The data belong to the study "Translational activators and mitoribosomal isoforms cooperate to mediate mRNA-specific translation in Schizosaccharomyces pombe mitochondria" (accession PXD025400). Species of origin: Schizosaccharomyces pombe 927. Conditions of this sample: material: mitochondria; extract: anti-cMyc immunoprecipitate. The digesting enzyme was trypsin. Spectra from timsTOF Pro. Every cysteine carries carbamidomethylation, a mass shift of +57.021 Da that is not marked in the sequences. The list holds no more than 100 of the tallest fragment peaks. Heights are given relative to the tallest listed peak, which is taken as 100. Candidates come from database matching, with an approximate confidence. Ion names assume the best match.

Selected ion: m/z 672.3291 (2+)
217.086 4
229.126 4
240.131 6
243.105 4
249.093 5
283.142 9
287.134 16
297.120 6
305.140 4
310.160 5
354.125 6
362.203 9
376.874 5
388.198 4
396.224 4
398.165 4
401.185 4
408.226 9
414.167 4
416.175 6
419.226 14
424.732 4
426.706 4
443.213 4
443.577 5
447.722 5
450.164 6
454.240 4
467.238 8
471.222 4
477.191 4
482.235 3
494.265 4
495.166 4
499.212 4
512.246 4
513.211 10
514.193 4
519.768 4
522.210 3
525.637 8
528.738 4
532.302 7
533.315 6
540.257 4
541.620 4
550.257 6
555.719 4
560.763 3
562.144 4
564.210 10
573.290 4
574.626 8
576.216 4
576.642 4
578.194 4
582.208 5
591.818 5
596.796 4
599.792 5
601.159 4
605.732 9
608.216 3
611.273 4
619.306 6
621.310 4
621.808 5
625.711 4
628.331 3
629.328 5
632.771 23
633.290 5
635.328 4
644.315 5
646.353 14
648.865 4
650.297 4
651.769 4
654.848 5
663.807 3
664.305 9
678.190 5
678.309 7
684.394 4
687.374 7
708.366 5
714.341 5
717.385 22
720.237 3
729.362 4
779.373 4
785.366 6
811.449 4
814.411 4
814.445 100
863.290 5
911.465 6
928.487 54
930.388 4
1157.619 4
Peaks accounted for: y8 (814.445); y9 (928.487); y7 (717.385); int(SAQ) (287.134); y6 (646.353); y4 (419.226); y3 (362.203); int(NPA) (283.142); y5 (532.302); y9-NH3 (911.465); b4 (416.175); y6-NH3 (629.328); int(PANL) (396.224); y10-H2O++ (519.768); b4-H2O (398.165); prec-NH3++ (663.807); y6-H2O (628.331)
Interpretation: ESAQNPANLGSQK 99%
Intensity explained: 40%
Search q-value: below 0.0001
From protein: Large ribosomal subunit protein uL22m (mrpl22, O74464)
Location: 49-61
Neutral mass: 1342.644 Da
Stretches of unproven order: E1-Q4, S11-K13